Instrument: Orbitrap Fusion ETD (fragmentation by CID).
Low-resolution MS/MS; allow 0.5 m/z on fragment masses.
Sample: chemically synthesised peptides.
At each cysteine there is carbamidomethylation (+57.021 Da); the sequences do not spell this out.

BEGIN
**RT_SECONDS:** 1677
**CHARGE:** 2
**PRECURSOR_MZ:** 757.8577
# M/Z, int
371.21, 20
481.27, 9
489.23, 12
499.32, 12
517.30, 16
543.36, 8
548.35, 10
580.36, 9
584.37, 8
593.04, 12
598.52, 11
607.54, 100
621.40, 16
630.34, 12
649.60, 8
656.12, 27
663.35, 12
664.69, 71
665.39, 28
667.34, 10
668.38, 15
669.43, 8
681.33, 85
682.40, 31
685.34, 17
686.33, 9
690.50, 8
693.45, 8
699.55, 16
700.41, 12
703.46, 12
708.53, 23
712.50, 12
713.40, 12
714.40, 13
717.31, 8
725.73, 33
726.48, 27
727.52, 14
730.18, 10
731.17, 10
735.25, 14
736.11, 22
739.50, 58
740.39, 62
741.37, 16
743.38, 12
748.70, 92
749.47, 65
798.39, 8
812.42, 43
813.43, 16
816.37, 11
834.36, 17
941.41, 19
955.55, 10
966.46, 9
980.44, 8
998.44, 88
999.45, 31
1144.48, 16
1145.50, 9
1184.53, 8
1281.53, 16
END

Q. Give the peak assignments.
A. 371.21 [y3] | 584.37 [y5] | 681.33 [y6] | 812.42 [y7] | 941.41 [y8] | 998.44 [y9] | 1184.53 [y10] | 621.40 [y11^2] | 664.69 [y12^2] | 708.53 [y13^2] | 517.30 [b5] | 834.36 [b8] | 1144.48 [b11] | 1281.53 [b12] | 663.35 [y6-H2O] | 980.44 [y9-H2O] | 816.37 [b8-H2O] | 489.23 [a5] | 748.70 [precursor-H2O^2] | 682.40 [y6+i] | 813.43 [y7+i] | 999.45 [y9+i] | 1145.50 [b11+i]

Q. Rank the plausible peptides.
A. VSSGWGEMPNVHSK
P(correct): 99%
Close rivals: none in contention

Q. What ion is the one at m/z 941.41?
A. You are looking at y8 at m/z 941.41, which corresponds to the last 8 residues (EMPNVHSK), charge 1+.

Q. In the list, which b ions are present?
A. b5, b8, b11 and b12.